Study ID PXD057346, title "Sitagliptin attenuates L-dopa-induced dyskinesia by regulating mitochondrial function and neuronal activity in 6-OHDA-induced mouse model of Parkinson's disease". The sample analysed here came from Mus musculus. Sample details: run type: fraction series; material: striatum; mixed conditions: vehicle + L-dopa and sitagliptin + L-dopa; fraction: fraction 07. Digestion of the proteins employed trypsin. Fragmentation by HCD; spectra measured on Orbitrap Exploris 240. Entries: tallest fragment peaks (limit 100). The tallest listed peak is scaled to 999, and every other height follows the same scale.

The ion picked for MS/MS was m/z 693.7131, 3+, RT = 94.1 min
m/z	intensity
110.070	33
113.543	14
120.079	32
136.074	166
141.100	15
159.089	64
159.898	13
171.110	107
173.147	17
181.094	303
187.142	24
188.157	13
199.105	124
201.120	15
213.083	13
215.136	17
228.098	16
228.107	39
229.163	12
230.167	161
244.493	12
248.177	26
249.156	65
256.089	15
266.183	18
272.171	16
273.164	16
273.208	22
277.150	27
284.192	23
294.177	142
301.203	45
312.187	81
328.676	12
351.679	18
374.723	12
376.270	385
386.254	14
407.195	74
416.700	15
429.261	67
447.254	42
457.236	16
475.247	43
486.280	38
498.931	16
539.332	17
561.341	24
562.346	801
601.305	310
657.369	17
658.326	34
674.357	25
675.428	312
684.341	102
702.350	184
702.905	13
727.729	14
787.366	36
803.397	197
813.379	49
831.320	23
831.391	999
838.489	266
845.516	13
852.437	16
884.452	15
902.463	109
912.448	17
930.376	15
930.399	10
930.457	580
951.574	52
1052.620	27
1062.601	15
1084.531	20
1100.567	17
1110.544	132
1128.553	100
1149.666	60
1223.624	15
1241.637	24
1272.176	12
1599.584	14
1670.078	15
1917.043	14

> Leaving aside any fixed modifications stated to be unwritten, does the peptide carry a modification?
Yes. Reportable: a TMT 6/10/11-plex tag on the N-terminus and a TMT 6/10/11-plex tag on K14.

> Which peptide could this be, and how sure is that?
(tmt)-AQGDTEVPTLYLWK(tmt) (very strong, 99%)

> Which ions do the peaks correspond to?
  136.074 Y immonium
  159.089 W immonium
  171.110 int(PT-28)
  181.094 int(PT-18)
  187.142 int(TL-28)
  199.105 int(PT)
  215.136 int(TL)
  230.167 cleaved tag
  249.156 int(LY-28)
  273.164 y2-17(2+)
  273.208 a1
  277.150 int(LY)
  294.177 int(PTL-18)
  301.203 b1
  312.187 int(PTL)
  376.270 y1
  429.261 b2
  475.247 int(PTLY)
  486.280 b3
  562.346 y2
  601.305 b4
  674.357 a5
  675.428 y3
  684.341 b5-18
  702.350 b5
  803.397 a6
  813.379 b6-18
  831.391 b6
  838.489 y4
  902.463 a7
  912.448 b7-18
  930.457 b7
  951.574 y5
  1052.620 y6
  1100.567 a9
  1110.544 b9-18
  1128.553 b9
  1149.666 y7
  1223.624 b10-18
  1241.637 b10

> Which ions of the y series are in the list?
y1, y2, y3, y4, y5, y6 and y7.

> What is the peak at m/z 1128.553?
The peak at m/z 1128.553 comes from b9, that is, the first 9 residues (AQGDTEVPT), charge 1+.

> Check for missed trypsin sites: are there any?
No.

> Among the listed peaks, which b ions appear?
b1, b2, b3, b4, b5, b6, b7, b9 and b10.